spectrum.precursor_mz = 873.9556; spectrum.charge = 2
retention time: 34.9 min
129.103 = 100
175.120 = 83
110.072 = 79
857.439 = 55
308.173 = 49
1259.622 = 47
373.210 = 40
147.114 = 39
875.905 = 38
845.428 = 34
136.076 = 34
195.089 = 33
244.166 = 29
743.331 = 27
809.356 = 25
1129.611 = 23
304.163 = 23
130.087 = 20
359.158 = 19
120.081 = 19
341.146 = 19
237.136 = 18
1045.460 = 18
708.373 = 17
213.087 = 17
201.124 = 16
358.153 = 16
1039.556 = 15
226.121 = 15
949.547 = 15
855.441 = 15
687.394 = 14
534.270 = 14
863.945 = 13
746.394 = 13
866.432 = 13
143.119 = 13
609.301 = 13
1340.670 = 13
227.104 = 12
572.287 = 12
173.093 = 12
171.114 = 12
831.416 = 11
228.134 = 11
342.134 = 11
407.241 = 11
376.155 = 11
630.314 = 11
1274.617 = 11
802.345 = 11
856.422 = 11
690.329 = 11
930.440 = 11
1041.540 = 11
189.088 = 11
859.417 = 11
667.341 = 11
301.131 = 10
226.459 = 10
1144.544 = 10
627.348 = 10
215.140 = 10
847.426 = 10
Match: AVHVSDVPNLDQVPEK (80%)
Neutral mass: 1745.897 Da
Labelled peaks: 129.10 (y1-H2O), 110.07 (immonium H), 308.17 (b3), 373.21 (y3), 147.11 (y1), 130.09 (y1-NH3), 708.37 (b7), 1039.56 (y9), 143.12 (a2), 609.30 (b6), 1340.67 (y12), 171.11 (b2), 407.24 (b4), 667.34 (int. PNLDQV)

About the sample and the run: The enzyme used for digestion was trypsin. Ion dissociation was performed by HCD.